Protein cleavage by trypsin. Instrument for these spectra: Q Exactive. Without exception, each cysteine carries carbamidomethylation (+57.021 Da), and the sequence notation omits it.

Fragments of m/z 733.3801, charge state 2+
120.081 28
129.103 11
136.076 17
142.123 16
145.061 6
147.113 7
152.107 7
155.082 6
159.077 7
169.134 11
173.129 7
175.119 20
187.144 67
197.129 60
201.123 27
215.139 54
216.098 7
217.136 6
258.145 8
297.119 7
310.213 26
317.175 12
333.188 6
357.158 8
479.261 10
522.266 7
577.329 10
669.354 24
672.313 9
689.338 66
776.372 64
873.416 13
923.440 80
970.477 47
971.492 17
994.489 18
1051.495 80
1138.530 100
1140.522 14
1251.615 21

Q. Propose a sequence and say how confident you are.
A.
  LTLSGAFSPMQSAR (0.99)

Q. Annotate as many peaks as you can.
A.
120.081  F immonium
145.061  internal-SG
159.077  internal-SA
173.129  internal-LS-CO
175.119  y1
187.144  a2
197.129  b2-H2O
201.123  internal-LS
215.139  b2
216.098  internal-QS
258.145  internal-LSG
310.213  b3-H2O
333.188  y3
357.158  internal-PMQ
672.313  y6-NH3
689.338  y6
776.372  y7
923.440  y8
1051.495  y10
1138.530  y11
1251.615  y12